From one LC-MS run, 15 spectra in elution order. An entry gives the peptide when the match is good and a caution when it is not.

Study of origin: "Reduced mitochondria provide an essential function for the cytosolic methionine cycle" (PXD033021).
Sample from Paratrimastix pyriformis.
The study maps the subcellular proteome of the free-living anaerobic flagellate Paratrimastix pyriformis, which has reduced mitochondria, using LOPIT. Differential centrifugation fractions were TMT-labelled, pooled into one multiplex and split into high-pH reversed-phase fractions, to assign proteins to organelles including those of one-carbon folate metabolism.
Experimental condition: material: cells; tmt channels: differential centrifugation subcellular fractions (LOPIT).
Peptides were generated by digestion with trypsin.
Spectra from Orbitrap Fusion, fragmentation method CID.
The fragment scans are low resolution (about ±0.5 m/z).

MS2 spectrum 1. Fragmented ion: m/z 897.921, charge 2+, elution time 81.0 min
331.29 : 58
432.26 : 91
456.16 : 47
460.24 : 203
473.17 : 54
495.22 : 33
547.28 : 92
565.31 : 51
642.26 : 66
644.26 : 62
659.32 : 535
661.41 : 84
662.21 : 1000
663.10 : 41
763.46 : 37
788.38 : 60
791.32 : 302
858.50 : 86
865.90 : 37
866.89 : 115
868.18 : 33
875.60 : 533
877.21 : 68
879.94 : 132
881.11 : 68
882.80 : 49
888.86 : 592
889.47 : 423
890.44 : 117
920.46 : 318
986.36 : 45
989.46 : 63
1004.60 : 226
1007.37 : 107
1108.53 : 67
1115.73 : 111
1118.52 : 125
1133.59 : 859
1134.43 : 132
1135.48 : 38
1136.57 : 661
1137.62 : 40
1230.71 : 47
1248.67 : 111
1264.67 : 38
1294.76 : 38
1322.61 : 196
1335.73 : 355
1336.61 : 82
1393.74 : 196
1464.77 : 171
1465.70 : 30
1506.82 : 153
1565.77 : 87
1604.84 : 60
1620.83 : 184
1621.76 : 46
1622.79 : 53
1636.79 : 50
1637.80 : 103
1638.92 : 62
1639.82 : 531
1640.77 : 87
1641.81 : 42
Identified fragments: 659.32 y5, 788.38 y6 +Q(deam), 875.60 y7 +S, 1004.60 y8 +E, 1133.59 y9 +E, 1248.67 y10 +D, 1335.73 y11 +S, 1464.77 y12 +E, 331.29 b1 +(tmt)-T, 460.24 b2 +E, 547.28 b3 +S, 791.32 b5 +DE, 920.46 b6 +E, 1136.57 b8 +SQ(deam), 1322.61 b9 +W, 1393.74 b10 +A, 1506.82 b11 +L, 1620.83 b12 +N, 858.50 y7-NH3, 1230.71 y10-H2O, 644.26 b4-H2O, 989.46 b7-H2O, 1118.52 b8-H2O, 432.26 a2, 763.46 a5, 1108.53 a8, 888.86 prec-H2O 2+, 1134.43 y9 13C, 1137.62 b8 13C, 1336.61 y11 13C, 1465.70 y12 13C, 1621.76 b12 13C
Top candidate: (tmt)-TESDEESQ(deam)WALNR, probability 99%
Elemental formula: C72[13C]4H116N19[15N]O30; Protein: Citrate lyase alpha chain (PAPYR_9652, A0ABQ8U7X2); Location: 861-873

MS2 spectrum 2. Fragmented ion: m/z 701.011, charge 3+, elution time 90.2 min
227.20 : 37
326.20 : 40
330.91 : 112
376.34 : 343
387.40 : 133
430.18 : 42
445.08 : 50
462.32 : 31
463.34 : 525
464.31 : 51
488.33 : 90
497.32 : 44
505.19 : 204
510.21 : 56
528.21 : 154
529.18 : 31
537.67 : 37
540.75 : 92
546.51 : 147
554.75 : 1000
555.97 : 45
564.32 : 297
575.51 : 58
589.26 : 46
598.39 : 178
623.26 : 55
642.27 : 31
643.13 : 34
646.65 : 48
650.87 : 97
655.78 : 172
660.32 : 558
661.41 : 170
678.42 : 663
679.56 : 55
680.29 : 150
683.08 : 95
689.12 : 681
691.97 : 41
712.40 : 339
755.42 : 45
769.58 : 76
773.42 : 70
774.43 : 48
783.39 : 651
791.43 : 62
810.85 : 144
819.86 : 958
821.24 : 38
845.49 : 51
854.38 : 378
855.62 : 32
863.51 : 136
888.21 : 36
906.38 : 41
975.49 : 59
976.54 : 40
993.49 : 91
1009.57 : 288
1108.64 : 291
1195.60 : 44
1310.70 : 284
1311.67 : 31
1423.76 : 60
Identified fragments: 376.34 y1 +K(tmt), 463.34 y2 +S, 564.32 y3 +T, 678.42 y4 +N, 791.43 y5 +I, 906.38 y6 +D, 993.49 y7 +S, 497.32 y7 2+, 660.32 y10 2+ +PEV, 623.26 b3 +(tmt)-DN(deam)Y, 783.39 b4 +C(cam), 1009.57 b6 +PE, 505.19 b6 2+, 1108.64 b7 +V, 554.75 b7 2+, 1195.60 b8 +S, 598.39 b8 2+, 1310.70 b9 +D, 655.78 b9 2+, 1423.76 b10 +I, 712.40 b10 2+, 769.58 b11 2+ +N, 819.86 b12 2+ +T, 488.33 y7-H2O 2+, 650.87 y10-H2O 2+, 810.85 b12-H2O 2+, 854.38 b13-H2O 2+, 755.42 a4, 863.51 b13 2+ or b5-NH3, 464.31 y2 13C, 679.56 y4 13C, 1311.67 b9 13C
Top candidate: (tmt)-DN(deam)YC(cam)PEVSDINTSK(tmt), probability 95%
Elemental formula: C83[13C]8H143N19[15N]2O33S; Protein: 40S ribosomal protein S17-B (PAPYR_7054, A0ABQ8UDV4); Location: 284-297

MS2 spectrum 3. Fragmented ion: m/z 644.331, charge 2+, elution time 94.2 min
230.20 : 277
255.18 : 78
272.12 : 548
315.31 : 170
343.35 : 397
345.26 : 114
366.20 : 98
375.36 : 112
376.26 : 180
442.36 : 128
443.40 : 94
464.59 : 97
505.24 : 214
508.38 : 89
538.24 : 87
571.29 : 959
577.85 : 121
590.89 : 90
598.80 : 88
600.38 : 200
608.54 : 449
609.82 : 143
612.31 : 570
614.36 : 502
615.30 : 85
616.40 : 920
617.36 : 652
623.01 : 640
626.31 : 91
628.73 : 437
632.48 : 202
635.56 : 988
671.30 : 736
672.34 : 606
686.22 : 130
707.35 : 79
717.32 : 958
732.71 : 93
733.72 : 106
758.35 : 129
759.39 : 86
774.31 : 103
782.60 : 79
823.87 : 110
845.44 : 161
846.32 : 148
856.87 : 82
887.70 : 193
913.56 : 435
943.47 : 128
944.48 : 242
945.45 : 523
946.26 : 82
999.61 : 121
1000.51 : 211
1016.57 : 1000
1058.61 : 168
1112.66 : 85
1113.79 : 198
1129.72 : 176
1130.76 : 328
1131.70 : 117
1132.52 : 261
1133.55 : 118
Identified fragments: 272.12 y2 +PR, 571.29 y5 +GLE, 686.22 y6 +N(deam), 943.47 y8 +WA, 345.26 b1 +(tmt)-D, 717.32 b4 +WAN(deam), 774.31 b5 +G, 1016.57 b7 +LE, 255.18 y2-NH3, 635.56 prec-H2O 2+
Top candidate: (tmt)-DWAN(deam)GLEPR, probability 99%
Elemental formula: C54[13C]4H87N14[15N]O18; Protein: Hydrolase (PAPYR_5102, A0ABQ8UNH1); Location: 33-41

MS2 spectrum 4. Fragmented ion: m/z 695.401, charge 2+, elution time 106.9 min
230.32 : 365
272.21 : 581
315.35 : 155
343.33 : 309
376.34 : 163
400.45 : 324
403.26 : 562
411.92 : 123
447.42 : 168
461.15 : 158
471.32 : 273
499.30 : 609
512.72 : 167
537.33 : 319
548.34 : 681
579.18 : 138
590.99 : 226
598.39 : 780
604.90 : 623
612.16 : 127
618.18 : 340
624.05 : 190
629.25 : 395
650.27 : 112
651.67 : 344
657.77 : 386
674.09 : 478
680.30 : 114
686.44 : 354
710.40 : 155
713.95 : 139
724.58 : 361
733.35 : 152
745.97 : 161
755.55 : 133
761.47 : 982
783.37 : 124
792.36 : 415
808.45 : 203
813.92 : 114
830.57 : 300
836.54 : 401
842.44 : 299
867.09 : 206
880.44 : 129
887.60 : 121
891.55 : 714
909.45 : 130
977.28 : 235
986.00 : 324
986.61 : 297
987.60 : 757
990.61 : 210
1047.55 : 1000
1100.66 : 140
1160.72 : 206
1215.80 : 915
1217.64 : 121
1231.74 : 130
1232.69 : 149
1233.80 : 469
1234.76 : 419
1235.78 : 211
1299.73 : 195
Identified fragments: 403.26 y3 +IN(deam)R, 629.25 y5 +PE, 792.36 y6 +Y, 891.55 y7 +V, 990.61 y8 +V, 1047.55 y9 +G, 343.33 b1 +(tmt)-L, 499.30 b3 +GV, 598.39 b4 +V, 761.47 b5 +Y, 987.60 b7 +PE, 1100.66 b8 +I, 1215.80 b9 +N(deam), 272.21 y2-H2O, 471.32 a3, 830.57 a6, 315.35 a1 or y5 2+, 686.44 prec-H2O 2+
Top candidate: (tmt)-LGVVYPEIN(deam)R, probability 99%
Elemental formula: C61[13C]4H105N14[15N]O18

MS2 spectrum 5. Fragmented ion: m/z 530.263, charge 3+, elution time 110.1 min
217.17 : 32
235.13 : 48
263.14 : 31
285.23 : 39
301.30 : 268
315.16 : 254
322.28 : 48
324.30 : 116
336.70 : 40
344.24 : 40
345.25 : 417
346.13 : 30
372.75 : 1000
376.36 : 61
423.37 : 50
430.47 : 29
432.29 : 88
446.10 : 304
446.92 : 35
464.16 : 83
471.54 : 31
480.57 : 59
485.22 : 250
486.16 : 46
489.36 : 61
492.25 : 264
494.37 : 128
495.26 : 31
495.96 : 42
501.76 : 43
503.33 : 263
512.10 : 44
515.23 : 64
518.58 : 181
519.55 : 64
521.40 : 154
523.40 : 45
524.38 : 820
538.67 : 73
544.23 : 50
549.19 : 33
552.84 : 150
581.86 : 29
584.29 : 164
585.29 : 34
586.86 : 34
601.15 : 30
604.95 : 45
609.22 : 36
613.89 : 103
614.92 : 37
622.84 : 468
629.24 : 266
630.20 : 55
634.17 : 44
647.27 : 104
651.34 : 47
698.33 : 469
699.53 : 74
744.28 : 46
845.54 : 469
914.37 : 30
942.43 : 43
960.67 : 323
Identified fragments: 322.28 y2 +FR, 485.22 y3 +Y, 584.29 y4 +V, 698.33 y5 +N, 845.54 y6 +F, 423.37 y6 2+, 622.84 y9 2+ +FHN(deam), 345.25 b1 +(tmt)-D, 492.25 b2 +F, 629.24 b3 +H, 315.16 b3 2+, 744.28 b4 +N(deam), 372.75 b4 2+, 446.10 b5 2+ +F, 503.33 b6 2+ +N, 552.84 b7 2+ +V, 494.37 b6-H2O 2+, 464.16 a2, 524.38 prec-H2O 3+, 486.16 y3 13C, 585.29 y4 13C, 630.20 b3 13C, 699.53 y5 13C
Top candidate: (tmt)-DFHN(deam)FNVYFR, probability 99%
Elemental formula: C73[13C]4H102N17[15N]O19; Protein: Cobalamin synthesis protein P47K (PAPYR_6463, A0ABQ8UME8); Location: 576-585

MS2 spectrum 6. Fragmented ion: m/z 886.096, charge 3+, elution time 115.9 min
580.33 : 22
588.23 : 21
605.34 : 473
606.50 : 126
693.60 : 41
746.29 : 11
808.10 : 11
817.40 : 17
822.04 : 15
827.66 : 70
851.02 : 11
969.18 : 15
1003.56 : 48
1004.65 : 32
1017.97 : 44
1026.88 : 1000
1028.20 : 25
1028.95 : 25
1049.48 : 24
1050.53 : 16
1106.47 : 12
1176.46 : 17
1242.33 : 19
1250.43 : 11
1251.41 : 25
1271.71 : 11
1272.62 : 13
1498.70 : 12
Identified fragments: 605.34 y5, 1271.71 y11, 827.66 y14 2+ +RPE, 1003.56 b8, 580.33 b9 2+ +R, 693.60 b11 2+ +PE, 1026.88 b17 2+, 588.23 y5-NH3, 606.50 y5 13C, 1004.65 b8 13C
Top candidate: (tmt)-SEQTAAADRPEGSLFFDPMAMR, probability 90%
Elemental formula: C111[13C]4H179N30[15N]O37S2; Protein: phosphoenolpyruvate carboxykinase (GTP) (PAPYR_1883, A0ABQ8UUK3); Location: 531-552

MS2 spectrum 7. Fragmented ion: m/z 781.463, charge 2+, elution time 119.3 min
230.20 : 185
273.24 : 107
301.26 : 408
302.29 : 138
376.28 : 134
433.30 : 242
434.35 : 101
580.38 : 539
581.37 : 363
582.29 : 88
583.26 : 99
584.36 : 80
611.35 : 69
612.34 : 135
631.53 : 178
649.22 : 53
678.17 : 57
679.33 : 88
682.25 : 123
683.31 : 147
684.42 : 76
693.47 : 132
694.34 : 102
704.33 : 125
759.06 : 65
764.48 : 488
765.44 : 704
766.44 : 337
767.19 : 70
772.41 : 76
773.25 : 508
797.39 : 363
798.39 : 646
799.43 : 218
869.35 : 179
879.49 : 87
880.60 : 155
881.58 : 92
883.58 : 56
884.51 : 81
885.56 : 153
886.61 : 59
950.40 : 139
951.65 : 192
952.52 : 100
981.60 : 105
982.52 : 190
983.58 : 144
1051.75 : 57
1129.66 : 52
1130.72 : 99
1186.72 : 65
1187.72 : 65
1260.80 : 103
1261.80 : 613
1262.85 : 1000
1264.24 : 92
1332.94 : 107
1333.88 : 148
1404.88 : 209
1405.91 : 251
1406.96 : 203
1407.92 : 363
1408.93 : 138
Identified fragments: 376.28 y1 +K(tmt), 433.30 y2 +G, 580.38 y3 +F, 693.47 y4 +I, 764.48 y5 +A, 879.49 y6 +D, 1261.80 y10, 631.53 y10 2+, 301.26 b1 +(tmt)-A, 612.34 b4 +PN(deam)V, 683.31 b5 +A, 798.39 b6 +D, 869.35 b7 +A, 982.52 b8 +I, 1129.66 b9 +F, 1186.72 b10 +G, 273.24 a1, 772.41 prec-H2O 2+, 773.25 prec-NH3 2+, 684.42 b5 13C, 799.43 b6 13C, 983.58 b8 13C
Top candidate: (tmt)-APN(deam)VADAIFGK(tmt), probability 85% / (tmt)-APNVADAIFGK(tmt) at M+1, probability 5%
Elemental formula: C66[13C]8H118N14[15N]2O20; Protein: Clathrin heavy chain (PAPYR_10260, A0ABQ8U846); Location: 584-594

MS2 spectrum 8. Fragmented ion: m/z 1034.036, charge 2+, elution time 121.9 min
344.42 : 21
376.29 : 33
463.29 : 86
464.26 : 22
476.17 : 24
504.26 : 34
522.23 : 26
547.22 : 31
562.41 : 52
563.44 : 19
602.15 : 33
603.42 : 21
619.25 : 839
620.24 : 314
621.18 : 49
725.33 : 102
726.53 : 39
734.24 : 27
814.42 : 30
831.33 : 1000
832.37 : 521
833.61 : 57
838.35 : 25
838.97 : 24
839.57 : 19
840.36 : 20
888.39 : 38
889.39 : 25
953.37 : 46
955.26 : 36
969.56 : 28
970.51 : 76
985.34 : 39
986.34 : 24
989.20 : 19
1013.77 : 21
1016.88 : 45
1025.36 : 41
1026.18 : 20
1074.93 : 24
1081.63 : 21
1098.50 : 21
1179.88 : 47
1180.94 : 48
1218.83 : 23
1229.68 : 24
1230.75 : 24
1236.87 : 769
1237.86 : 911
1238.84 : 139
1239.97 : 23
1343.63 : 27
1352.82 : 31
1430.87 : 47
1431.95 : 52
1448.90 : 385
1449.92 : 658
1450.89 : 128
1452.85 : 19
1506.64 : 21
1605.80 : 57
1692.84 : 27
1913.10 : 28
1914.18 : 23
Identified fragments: 376.29 y1 +K(tmt), 463.29 y2 +S, 562.41 y3 +V, 725.33 y4 +Y, 838.35 y5 +L, 969.56 y6 +M, 1179.88 y8 +PL, 1236.87 y9 +G, 1448.90 y11 +PN(deam), 504.26 b2 +(tmt)-NC(cam), 619.25 b3 +D, 831.33 b5 +PN(deam), 888.39 b6 +G, 985.34 b7 +P, 1098.50 b8 +L, 1229.68 b9 +M, 1218.83 y9-H2O, 1430.87 y11-H2O, 602.15 b3-NH3, 814.42 b5-NH3, 1081.63 b8-NH3, 476.17 a2, 464.26 y2 13C, 563.44 y3 13C, 620.24 b3 13C, 726.53 y4 13C, 832.37 b5 13C, 889.39 b6 13C, 986.34 b7 13C
Top candidate: (tmt)-NC(cam)DPN(deam)GPLMLYVSK(tmt), probability 99%
Elemental formula: C85[13C]8H149N19[15N]2O27S2

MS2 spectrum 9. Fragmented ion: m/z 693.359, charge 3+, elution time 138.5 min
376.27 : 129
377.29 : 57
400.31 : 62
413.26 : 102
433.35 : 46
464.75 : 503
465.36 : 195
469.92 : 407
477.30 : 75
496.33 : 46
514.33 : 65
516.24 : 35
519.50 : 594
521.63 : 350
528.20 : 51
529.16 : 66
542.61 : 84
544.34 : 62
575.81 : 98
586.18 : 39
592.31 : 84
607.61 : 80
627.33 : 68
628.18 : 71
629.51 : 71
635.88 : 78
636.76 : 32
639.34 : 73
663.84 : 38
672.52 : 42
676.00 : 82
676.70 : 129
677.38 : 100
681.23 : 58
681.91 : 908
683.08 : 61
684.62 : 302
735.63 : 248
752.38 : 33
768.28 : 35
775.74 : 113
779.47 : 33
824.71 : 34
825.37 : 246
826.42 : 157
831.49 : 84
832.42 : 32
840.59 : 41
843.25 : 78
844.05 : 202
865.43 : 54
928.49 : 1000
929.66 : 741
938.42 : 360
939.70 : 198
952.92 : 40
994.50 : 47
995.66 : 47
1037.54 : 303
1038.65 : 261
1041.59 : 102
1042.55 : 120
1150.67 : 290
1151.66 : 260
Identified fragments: 413.26 y3 +THR, 528.20 y4 +D, 831.49 y7 +FGV, 928.49 y8 +P, 464.75 y8 2+, 1041.59 y9 +L, 521.63 y9 2+, 684.62 y12 2+ +DLV, 639.34 b3 +(tmt)-DYM, 825.37 b5 +AD, 938.42 b6 +L, 469.92 b6 2+, 1037.54 b7 +V, 519.50 b7 2+, 1150.67 b8 +L, 575.81 b8 2+, 775.74 b12 2+, 676.00 y12-H2O 2+, 826.42 b5 13C, 832.42 y7 13C, 929.66 y8 13C, 1151.66 b8 13C
Top candidate: (tmt)-DYMADLVLPFGVDTHR, probability 99%
Elemental formula: C91[13C]4H145N22[15N]O27S; Protein: Uncharacterized protein (PAPYR_6354, A0ABQ8UFN8); Location: 224-239; Peptide ends: one end was not made by the enzyme

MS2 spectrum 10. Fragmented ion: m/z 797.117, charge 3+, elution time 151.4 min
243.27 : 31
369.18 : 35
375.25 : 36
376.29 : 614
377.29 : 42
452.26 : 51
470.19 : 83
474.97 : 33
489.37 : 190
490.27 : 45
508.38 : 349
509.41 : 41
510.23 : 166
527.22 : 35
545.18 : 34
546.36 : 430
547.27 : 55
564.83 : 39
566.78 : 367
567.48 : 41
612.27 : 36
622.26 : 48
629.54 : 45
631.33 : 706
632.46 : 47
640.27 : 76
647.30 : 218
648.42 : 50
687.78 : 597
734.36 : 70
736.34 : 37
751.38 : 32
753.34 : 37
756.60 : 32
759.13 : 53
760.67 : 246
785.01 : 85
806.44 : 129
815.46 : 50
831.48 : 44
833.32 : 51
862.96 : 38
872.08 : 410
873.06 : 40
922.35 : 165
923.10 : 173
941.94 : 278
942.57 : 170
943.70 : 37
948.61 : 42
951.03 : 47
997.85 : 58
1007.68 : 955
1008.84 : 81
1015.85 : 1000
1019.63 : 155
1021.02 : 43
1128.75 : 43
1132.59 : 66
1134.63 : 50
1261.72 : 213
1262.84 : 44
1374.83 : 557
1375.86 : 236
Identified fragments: 376.29 y1 +K(tmt), 489.37 y2 +I, 546.36 y3 +G, 647.30 y4 +T, 760.67 y5 +I, 831.48 y6 +A, 1015.85 y8 +PS, 508.38 y8 2+, 1128.75 y9 +I, 734.36 b6, 833.32 b7 +V, 948.61 b8 +N(deam), 1019.63 b9 +A, 1132.59 b10 +L, 566.78 b10 2+, 1261.72 b11 +E, 631.33 b11 2+, 1374.83 b12 +I, 687.78 b12 2+, 872.08 b16 2+, 951.03 b18 2+ +TG, 1007.68 b19 2+ +I, 806.44 b15-H2O 2+, 941.94 b18-H2O 2+, 377.29 y1 13C, 490.27 y2 13C, 547.27 y3 13C, 648.42 y4 13C, 1262.84 b11 13C, 1375.86 b12 13C
Top candidate: (tmt)-GGGFGEVN(deam)ALEIPSAITGIK(tmt), probability 98%
Elemental formula: C102[13C]8H179N23[15N]2O33; Protein: Trehalase (PAPYR_6111, A0ABQ8UFV5); Location: 645-664

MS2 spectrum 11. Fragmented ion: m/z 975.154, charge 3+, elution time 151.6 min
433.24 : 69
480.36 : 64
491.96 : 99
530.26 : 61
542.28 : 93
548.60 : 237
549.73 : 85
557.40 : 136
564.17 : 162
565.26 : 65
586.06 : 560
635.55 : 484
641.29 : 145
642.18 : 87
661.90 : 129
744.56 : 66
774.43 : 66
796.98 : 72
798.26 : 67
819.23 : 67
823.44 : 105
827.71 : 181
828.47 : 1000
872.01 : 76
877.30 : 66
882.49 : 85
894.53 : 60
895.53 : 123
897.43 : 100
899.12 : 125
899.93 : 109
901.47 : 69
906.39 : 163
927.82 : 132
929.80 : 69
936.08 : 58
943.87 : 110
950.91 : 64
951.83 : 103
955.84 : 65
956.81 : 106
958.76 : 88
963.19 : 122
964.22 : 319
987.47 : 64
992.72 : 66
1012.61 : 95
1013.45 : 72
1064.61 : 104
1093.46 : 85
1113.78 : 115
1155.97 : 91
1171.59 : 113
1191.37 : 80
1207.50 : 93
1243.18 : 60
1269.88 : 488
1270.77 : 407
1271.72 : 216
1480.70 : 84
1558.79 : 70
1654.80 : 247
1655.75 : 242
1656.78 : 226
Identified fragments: 564.17 y4, 894.53 y7 +TTQ, 1654.80 y13, 906.39 y15 2+ +GV, 542.28 b4, 641.29 b5 +V, 1113.78 b9, 557.40 b9 2+, 586.06 b10 2+ +G, 1269.88 b11 +V, 635.55 b11 2+, 950.91 b16 2+, 882.49 b7-NH3, 1171.59 b20-H2O 2+, 565.26 y4 13C, 1270.77 b11 13C, 1655.75 y13 13C
Top candidate: (tmt)-LGAAVQ(deam)ETLGVPC(cam)VC(cam)DETTQELFR, probability 80%

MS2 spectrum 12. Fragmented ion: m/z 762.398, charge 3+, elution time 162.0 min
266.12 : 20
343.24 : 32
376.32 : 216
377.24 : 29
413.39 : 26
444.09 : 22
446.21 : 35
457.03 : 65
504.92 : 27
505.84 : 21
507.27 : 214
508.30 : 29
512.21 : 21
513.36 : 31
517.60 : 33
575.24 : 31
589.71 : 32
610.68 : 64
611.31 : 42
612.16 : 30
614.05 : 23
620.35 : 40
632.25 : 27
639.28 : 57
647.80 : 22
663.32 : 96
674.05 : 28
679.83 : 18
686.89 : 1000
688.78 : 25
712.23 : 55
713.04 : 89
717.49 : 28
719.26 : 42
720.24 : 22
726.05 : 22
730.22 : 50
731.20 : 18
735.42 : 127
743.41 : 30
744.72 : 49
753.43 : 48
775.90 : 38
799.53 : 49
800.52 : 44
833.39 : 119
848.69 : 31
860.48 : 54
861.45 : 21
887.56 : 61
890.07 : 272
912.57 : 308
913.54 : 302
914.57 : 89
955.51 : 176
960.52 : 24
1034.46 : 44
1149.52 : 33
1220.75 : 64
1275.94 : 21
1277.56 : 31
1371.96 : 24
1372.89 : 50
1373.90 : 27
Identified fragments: 376.32 y1 +K(tmt), 507.27 y2 +M, 620.35 y3 +L, 735.42 y4 +D, 848.69 y5 +L, 343.24 b1 +(tmt)-L, 513.36 b3 +GI, 887.56 b6 +N(deam)C(cam)V, 1034.46 b7 +F, 1149.52 b8 +D, 1220.75 b9 +A, 1277.56 b10 +G, 775.90 b12 2+ +C(cam)L, 833.39 b13 2+ +D, 890.07 b14 2+ +L, 955.51 b15 2+ +M, 717.49 y4-H2O, 377.24 y1 13C, 508.30 y2 13C
Top candidate: (tmt)-LGIN(deam)C(cam)VFDAGC(cam)LDLMK(tmt), probability 95%
Elemental formula: C94[13C]8H167N21[15N]2O29S3; Protein: Nucleolar protein 58 (PAPYR_4660, A0ABQ8URK7); Location: 99-114

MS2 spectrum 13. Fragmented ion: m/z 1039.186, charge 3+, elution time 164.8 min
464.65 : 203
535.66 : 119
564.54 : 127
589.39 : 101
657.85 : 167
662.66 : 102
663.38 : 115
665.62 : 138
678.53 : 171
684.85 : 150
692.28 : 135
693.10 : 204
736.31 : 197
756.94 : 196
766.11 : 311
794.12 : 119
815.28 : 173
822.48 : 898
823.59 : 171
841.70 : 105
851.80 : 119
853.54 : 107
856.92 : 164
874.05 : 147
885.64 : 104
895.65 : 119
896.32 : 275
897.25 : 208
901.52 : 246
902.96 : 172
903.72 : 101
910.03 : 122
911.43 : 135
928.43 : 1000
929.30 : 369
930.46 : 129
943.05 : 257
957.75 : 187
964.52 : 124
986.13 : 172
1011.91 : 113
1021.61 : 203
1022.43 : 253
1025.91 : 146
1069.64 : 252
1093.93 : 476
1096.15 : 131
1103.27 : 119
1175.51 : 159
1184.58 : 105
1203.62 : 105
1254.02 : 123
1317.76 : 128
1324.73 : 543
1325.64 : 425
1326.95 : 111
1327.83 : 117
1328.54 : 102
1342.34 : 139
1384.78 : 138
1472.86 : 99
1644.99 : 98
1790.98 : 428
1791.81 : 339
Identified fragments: 928.43 y6, 1324.73 y10, 736.31 y11 2+ +F, 901.52 y14 2+ +AQM, 1069.64 b7, 1184.58 b8 +D, 1384.78 b10 +EA, 756.94 b11 2+ +Q, 822.48 b12 2+ +M, 1790.98 b13 +F, 896.32 b13 2+, 1093.93 b17 2+, 911.43 y6-NH3, 929.30 y6 13C, 1325.64 y10 13C, 1791.81 b13 13C
Top candidate: (tmt)-YTFESLVDEAQMFPDALPENPDK(tmt) at M+1, probability 90%
Elemental formula: C135[13C]8H214N28[15N]2O45S; Protein: RING-type domain-containing protein (PAPYR_7007, A0ABQ8UL80); Location: 13-35

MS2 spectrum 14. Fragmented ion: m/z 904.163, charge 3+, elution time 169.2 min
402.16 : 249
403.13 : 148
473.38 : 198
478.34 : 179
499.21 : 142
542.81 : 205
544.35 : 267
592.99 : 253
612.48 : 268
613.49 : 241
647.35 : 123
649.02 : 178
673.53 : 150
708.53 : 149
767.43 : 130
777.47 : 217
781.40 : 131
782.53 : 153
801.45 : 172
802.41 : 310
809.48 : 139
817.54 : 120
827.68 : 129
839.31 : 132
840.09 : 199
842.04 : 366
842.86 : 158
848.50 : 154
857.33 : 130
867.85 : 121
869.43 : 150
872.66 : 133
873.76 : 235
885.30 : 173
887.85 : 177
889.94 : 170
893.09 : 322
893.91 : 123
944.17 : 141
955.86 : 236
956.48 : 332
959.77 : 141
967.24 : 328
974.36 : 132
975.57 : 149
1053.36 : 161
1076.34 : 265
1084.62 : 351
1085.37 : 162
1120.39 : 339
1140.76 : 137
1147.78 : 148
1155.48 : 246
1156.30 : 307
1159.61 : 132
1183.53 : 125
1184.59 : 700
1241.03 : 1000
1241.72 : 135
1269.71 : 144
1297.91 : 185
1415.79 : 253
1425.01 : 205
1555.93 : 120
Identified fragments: 402.16 y4, 473.38 y5 +A, 544.35 y6 +A, 673.53 y7 +E, 801.45 y8 +Q, 872.66 y9 +A, 499.21 b3 +(tmt)-GVL, 612.48 b4 +L, 1425.01 b11, 777.47 b12 2+ +E, 1155.48 b20 2+, 955.86 b16 2+ or b7, 1183.53 b21 2+ or b9
Top candidate: (tmt)-GVLLPVFEVLQEGNNAQEAAGLGR, probability 99%
Elemental formula: C117[13C]4H197N32[15N]O37; Protein: V-type proton ATPase subunit D 1 (PAPYR_7189, A0ABQ8UDL9); Location: 91-114; Peptide ends: one end was not made by the enzyme

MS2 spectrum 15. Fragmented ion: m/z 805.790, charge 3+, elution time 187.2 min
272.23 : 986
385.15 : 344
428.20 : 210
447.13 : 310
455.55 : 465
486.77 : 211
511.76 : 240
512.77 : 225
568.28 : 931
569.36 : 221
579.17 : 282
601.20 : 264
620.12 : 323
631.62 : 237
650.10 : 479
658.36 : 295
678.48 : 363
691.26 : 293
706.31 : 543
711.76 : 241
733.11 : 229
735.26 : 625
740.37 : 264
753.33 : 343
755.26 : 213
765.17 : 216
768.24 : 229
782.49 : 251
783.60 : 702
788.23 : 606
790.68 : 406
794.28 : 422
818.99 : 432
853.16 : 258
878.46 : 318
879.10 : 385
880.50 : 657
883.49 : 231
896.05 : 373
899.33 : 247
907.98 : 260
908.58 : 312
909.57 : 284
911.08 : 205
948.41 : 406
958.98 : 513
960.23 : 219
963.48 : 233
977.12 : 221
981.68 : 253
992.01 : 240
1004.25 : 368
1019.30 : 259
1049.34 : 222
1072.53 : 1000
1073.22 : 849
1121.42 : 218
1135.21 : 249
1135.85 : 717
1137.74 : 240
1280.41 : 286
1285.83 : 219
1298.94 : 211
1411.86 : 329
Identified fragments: 447.13 y2 +AK(tmt), 631.62 y4 +LA, 907.98 y17 2+, 735.26 b13 2+, 948.41 b17 2+, 650.10 b11 2+ or y12 2+
Top candidate: (tmt)-QLEVAESQGAGGLPDTLAAK(tmt) at M+2, probability 25% / (tmt)-C(cam)TAERLGIPLEARPPRPPR, probability 5%